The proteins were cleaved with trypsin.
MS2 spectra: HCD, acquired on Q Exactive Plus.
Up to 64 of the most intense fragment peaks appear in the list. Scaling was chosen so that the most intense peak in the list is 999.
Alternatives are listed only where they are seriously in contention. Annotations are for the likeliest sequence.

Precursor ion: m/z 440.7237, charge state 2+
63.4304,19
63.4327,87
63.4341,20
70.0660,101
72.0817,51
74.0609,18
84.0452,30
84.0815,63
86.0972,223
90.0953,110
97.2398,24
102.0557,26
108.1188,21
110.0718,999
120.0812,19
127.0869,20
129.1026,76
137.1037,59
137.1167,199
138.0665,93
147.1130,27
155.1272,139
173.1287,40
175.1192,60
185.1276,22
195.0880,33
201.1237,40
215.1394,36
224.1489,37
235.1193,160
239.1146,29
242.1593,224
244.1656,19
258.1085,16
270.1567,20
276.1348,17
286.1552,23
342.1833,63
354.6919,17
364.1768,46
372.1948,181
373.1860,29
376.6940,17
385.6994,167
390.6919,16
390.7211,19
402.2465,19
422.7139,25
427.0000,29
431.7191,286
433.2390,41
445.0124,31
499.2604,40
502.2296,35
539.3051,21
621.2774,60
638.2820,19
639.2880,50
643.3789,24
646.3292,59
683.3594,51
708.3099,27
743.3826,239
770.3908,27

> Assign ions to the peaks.
- y1, 155.1272
- y2, 242.1593
- y4, 499.2604
- y5, 646.3292
- y6, 743.3826
- y6²⁺, 372.1948
- b2, 235.1193
- b5, 639.2880
- y1-H2O, 137.1167
- y2-H2O, 224.1489
- b3-H2O, 364.1768
- b5-H2O, 621.2774
- b6-H2O, 708.3099
- prec-H2O²⁺, 431.7191
- int(QE), 258.1085
- int(FQ), 276.1348
- int(PFQ), 373.1860
- int(PFQE), 502.2296
- Imm-P, 70.0660
- Imm-E-H2O, 84.0452
- Imm-E, 102.0557
- Imm-H, 110.0718
- Imm-F, 120.0812

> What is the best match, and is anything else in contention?
- HPFQESK(+8) (prob. 99%)

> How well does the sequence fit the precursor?
By calculation the m/z is 440.7238, which means an error of -0.2 ppm.